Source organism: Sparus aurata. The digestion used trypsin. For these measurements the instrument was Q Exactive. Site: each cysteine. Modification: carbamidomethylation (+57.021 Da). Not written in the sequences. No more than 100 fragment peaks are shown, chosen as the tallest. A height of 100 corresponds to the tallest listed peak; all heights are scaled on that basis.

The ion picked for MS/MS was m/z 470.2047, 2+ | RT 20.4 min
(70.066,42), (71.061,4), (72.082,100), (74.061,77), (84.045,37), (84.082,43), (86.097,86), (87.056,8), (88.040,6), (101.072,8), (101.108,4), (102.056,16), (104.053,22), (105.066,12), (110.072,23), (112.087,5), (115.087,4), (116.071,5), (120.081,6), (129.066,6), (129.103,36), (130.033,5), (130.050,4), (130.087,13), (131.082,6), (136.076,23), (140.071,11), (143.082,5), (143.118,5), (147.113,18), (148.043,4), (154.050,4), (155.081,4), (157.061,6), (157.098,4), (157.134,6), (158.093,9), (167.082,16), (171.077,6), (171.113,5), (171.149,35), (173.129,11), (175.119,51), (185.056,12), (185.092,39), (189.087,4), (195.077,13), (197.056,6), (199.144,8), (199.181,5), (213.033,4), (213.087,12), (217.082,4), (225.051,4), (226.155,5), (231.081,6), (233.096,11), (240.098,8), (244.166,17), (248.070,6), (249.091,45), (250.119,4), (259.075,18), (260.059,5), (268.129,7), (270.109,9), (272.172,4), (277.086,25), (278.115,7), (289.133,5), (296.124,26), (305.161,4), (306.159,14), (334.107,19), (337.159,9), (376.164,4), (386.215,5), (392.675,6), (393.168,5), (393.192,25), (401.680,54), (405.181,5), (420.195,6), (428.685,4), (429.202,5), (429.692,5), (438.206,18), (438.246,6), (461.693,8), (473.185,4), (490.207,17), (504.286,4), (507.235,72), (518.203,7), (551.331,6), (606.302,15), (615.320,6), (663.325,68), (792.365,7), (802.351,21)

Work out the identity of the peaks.
* 175.119 = y1 +R
* 306.159 = y2 +M
* 393.192 = y3 +S
* 507.235 = y4 +N
* 606.302 = y5 +V
* 663.325 = y6 +G
* 792.365 = y7 +E
* 277.086 = b2 +M[+15.9949]E
* 334.107 = b3 +G
* 158.093 = y1-NH3
* 289.133 = y2-NH3
* 376.164 = y3-NH3
* 490.207 = y4-NH3
* 213.087 = b2-CH4SO
* 259.075 = b2-H2O
* 270.109 = b3-CH4SO
* 249.091 = a2
* 438.206 = prec-CH4SO²⁺
* 461.693 = prec-NH3²⁺
* 72.082 = V immonium
* 84.045 = E-H2O immonium
* 87.056 = N immonium
* 102.056 = E immonium
* 104.053 = M immonium
* 112.087 = R-NH3 immonium

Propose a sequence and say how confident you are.
M[+15.9949]EGVNSMR
Match confidence: near certain, 99%